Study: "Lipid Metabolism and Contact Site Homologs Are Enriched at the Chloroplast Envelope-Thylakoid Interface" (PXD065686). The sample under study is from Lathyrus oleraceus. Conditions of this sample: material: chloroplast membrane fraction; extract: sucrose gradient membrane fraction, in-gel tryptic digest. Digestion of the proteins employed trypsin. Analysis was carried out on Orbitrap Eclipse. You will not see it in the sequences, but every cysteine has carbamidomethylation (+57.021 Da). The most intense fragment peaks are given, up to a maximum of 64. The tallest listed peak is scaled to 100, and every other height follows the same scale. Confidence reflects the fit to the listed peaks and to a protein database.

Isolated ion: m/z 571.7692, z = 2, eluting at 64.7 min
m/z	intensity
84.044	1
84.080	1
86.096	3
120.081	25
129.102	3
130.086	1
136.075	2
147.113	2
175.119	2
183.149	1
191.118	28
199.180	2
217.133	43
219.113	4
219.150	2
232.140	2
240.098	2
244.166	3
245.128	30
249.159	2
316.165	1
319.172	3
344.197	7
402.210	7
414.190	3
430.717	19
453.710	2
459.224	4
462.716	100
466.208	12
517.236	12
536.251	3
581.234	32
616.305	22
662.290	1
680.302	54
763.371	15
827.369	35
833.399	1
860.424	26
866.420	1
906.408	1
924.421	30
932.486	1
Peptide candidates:
1. AFPFVDM[+15.9949]SGR: 99%
Chemical formula: C51H75N13O15S; Theoretical neutral mass: 1141.5226 Da; Error: +1.1 ppm; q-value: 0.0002; From protein: Protein NLRC3 (KIW84_023345, A0A9D4YDX6); Measured neutral mass: 1141.524 Da; Order not fixed by the main ion series: none
Assigned peaks: 120.081 (Imm-F) | 175.119 (y1) | 191.118 (a2) | 217.133 (internal FP-CO) | 219.113 (b2) | 232.140 (y2) | 245.128 (internal FP) | 316.165 (b3) | 319.172 (y3) | 344.197 (internal PFV) | 402.210 (y4-CH4SO) | 414.190 (y7++) | 430.717 (y8-CH4SO++) | 453.710 (y8-H2O++) | 459.224 (internal PFVD) | 462.716 (y8++) | 466.208 (y4) | 517.236 (y5-CH4SO) | 536.251 (y9++) | 581.234 (y5) | 616.305 (y6-CH4SO) | 662.290 (y6-H2O) | 680.302 (y6) | 763.371 (y7-CH4SO) | 827.369 (y7) | 860.424 (y8-CH4SO) | 906.408 (y8-H2O) | 924.421 (y8)